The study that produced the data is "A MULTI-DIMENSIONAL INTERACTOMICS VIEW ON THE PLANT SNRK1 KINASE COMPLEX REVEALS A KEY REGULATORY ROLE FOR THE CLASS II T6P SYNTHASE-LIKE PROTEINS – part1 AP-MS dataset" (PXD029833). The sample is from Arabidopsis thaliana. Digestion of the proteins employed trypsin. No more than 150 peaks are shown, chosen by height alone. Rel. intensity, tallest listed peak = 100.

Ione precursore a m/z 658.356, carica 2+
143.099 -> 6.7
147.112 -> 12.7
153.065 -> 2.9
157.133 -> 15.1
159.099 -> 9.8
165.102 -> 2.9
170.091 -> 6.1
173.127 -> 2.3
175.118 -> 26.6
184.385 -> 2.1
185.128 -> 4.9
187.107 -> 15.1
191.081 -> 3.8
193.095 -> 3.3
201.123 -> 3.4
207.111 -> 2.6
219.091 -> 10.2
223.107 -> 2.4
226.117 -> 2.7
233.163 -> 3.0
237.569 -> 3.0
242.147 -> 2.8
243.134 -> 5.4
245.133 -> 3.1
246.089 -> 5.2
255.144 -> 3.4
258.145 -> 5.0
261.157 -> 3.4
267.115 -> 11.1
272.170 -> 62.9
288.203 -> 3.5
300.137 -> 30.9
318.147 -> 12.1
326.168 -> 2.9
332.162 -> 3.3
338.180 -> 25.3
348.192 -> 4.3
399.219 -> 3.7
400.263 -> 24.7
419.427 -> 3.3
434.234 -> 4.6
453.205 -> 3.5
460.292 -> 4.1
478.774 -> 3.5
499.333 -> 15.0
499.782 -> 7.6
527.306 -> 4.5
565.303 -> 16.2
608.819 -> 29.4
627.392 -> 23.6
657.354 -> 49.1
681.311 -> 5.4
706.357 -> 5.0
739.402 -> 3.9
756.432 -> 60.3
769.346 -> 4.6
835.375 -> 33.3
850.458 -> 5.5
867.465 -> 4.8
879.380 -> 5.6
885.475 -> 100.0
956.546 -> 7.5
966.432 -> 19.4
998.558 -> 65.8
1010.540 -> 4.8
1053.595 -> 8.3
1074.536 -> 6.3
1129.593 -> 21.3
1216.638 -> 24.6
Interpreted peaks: [(175.118, "y1"), (187.107, "b2"), (243.134, "internal LE"), (245.133, "internal ML"), (255.144, "y2-NH3"), (272.170, "y2"), (300.137, "b3-H2O"), (318.147, "b3"), (332.162, "internal SML"), (400.263, "y3"), (434.234, "y7-H2O(2+)"), (499.333, "y4"), (499.782, "y8(2+)"), (565.303, "y9(2+)"), (608.819, "y10(2+)"), (627.392, "y5"), (739.402, "y6-NH3"), (756.432, "y6"), (867.465, "y7-H2O"), (885.475, "y7"), (998.558, "y8"), (1129.593, "y9"), (1216.638, "y10")]
Possible peptides:
1. VSMLEEQVKPR [99%]
PTMs: none
Molecular formula: C56H98N16O18S
Calculated mass: 1314.6966 Da
Share of listed intensity explained: 62%
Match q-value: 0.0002
Observed mass: 1314.697 Da